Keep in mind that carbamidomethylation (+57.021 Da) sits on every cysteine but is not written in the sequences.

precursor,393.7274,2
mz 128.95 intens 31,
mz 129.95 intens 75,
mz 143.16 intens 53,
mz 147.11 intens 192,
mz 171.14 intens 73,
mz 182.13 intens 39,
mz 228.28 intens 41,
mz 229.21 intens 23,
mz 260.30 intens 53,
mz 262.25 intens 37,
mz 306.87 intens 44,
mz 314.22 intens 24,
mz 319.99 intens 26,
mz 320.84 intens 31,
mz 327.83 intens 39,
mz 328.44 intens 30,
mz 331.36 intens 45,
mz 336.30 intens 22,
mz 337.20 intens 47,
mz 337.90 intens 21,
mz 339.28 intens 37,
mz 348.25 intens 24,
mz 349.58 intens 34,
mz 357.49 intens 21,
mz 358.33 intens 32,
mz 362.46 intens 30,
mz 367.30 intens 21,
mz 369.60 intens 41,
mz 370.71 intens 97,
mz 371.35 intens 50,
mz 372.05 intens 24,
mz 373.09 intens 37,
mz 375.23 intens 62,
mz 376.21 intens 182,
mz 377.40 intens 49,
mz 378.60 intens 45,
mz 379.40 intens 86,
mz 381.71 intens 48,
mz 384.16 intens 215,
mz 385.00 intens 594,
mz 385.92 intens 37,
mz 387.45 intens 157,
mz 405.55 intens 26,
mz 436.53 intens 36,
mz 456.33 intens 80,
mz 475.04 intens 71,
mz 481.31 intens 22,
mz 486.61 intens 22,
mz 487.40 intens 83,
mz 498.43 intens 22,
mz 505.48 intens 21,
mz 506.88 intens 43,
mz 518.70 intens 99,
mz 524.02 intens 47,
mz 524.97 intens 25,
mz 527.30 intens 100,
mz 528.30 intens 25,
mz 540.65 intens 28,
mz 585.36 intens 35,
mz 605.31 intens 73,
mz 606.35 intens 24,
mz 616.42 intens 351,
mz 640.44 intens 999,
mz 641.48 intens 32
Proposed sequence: GLERAIQ
P(correct): 0.90
Runners-up: IGERALQ [0.05]
The evidence is split between these peptides.
PTMs: none | Molecular formula: C33H59N11O11 | Precursor mass error: +0.9 ppm | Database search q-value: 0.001 | Neutral mass: 785.440 Da | Order not shown by the fragments: G1-L2
Fragment matches (top candidate): 147.11 (y1); 260.30 (y2); 331.36 (y3); 487.40 (y4); 616.42 (y5); 171.14 (b2); 456.33 (b4); 527.30 (b5); 640.44 (b6); 314.22 (y3-17); 143.16 (a2); 385.00 (precursor-18^2); 528.30 (b5 iso1); 641.48 (b6 iso1)

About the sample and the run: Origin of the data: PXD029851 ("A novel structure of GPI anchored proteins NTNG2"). organism=Homo sapiens. The sample: strain: Expi293F; material: purified protein from PI-PLC-released cell supernatant; genotype: transient expression of HA-NTNG2; extract: HA affinity purification, in-gel chymotrypsin digest. Digestion: chymotrypsin. MS instrument: LTQ Orbitrap Velos. Fragment m/z values are accurate only to about 0.5.